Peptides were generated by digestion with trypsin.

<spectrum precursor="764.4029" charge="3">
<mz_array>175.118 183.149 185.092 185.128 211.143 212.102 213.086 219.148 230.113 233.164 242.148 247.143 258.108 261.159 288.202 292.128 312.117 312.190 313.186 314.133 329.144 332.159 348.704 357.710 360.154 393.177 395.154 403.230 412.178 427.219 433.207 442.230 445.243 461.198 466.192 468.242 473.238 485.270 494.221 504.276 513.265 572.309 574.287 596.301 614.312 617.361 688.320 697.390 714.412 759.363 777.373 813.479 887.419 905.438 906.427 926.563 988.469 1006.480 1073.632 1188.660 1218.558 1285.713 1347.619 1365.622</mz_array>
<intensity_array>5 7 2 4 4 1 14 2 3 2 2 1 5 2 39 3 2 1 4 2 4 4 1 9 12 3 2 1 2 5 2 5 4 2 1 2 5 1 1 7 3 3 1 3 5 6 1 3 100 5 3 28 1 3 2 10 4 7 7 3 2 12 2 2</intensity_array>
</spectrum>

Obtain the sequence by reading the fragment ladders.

The precursor is at m/z 764.4029, its charge is 3+, and its neutral mass is 2290.187 Da.

The y series is read from the C-terminus and starts from water plus a proton (19.018):
y1 175.118: +156.100 = R
y2 288.202: +113.084 = L/I
y3 403.230: +115.028 = D
y4 504.276: +101.046 = T
y5 617.361: +113.085 = L/I
y6 714.412: +97.051 = P
y7 813.479: +99.067 = V
y8 926.563: +113.084 = L/I
y9 1073.632: +147.069 = F
y10 1188.660: +115.028 = D
y11 1285.713: +97.053 = P
MH+ - last y ion: 1005.48 = unidentified residues

b ladder, starting at 1.007 for a proton, read from the N-terminus:
b2 185.128: +184.121 = possibly A + L/I (order not shown)
b3 313.186: +128.058 = Q
b4 442.230: +129.044 = E
b5 513.265: +71.035 = A
b6 614.312: +101.047 = T
b7 777.373: +163.061 = Y
b8 905.438: +128.065 = Q
b9 1006.480: +101.042 = T
b11 1218.558: +212.078 = possibly D + P (order not shown)
b12 1365.622: +147.064 = F

Sequence with mass gaps: <184.121>QEATYQTPDFLVPLTDLR. Read L as L or I.

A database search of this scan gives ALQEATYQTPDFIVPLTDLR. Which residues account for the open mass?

AL accounts for the 184.121 gap (calc. 184.121).
The peptide's calculated mass is 2290.185 Da.

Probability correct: 99%
Peak annotations: 175.118: y1 | 183.149: internal PL-CO | 185.092: internal PD-CO | 185.128: b2 | 211.143: internal PL | 212.102: internal QT-H2O | 213.086: internal PD | 230.113: internal QT | 233.164: internal FI-CO | 242.148: internal LQ | 258.108: internal QE | 261.159: internal FI | 288.202: y2 | 292.128: internal YQ | 312.190: internal PLT | 313.186: b3 | 314.133: internal TPD | 329.144: internal QEA | 348.704: y6-H2O(2+) | 357.710: y6(2+) | 360.154: internal PDF | 393.177: internal TYQ | 403.230: y3 | 427.219: internal PLTD | 442.230: b4 | 461.198: internal TPDF | 473.238: internal PDFI | 485.270: a5 | 494.221: internal TYQT | 504.276: y4 | 513.265: b5 | 572.309: internal PDFIV | 596.301: b6-H2O | 614.312: b6 | 617.361: y5 | 697.390: y6-NH3 | 714.412: y6 | 759.363: b7-H2O | 777.373: b7 | 813.479: y7 | 887.419: b8-H2O | 905.438: b8 | 926.563: y8 | 988.469: b9-H2O | 1006.480: b9 | 1073.632: y9 | 1188.660: y10 | 1218.558: b11 | 1285.713: y11 | 1347.619: b12-H2O | 1365.622: b12